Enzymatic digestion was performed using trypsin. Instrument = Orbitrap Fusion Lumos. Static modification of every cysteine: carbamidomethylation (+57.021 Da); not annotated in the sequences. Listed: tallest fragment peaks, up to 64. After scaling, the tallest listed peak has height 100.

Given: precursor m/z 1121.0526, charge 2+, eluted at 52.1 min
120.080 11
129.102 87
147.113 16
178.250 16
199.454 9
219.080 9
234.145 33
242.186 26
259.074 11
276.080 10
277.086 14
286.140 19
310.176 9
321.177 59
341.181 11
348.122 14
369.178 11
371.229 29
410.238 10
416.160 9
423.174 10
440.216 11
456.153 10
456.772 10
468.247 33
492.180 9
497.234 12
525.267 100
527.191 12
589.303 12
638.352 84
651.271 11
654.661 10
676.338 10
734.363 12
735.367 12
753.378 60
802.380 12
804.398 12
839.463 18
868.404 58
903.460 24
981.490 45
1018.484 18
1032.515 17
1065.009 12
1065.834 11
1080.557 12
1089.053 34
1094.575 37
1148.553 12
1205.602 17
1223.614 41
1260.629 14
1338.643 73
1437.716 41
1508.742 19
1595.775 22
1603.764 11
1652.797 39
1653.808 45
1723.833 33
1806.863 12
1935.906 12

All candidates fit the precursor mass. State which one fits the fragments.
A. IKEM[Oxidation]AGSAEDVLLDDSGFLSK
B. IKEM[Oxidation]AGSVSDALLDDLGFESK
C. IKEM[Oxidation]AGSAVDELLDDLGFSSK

Final answer: C, IKEM[Oxidation]AGSAVDELLDDLGFSSK. Matches among the b and y ions: 19 for A, 9 for B and 26 for C.

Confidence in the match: firm
Peak assignments: 147.113 = y1 | 234.145 = y2 | 321.177 = y3 | 468.247 = y4 | 525.267 = y5 | 638.352 = y6 | 753.378 = y7 | 868.404 = y8 | 981.490 = y9 | 1094.575 = y10 | 1223.614 = y11 | 1338.643 = y12 | 1437.716 = y13 | 1508.742 = y14 | 1595.775 = y15 | 1652.797 = y16 | 1723.833 = y17 | 242.186 = b2 | 371.229 = b3 | 589.303 = b5 | 804.398 = b8 | 903.460 = b9 | 1018.484 = b10 | 1260.629 = b12 | 1603.764 = b15 | 802.380 = b15²⁺ | 129.102 = y1-H2O | 735.367 = y7-H2O | 1205.602 = y11-H2O | 839.463 = b9-CH4SO | 1089.053 = prec-CH4SO²⁺ | 219.080 = int. M[Oxidation]A | 259.074 = int. EM[Oxidation]-H2O | 277.086 = int. EM[Oxidation] | 286.140 = int. AVD | 348.122 = int. EM[Oxidation]A | 120.080 = imm(F) | 1653.808 = y16 iso1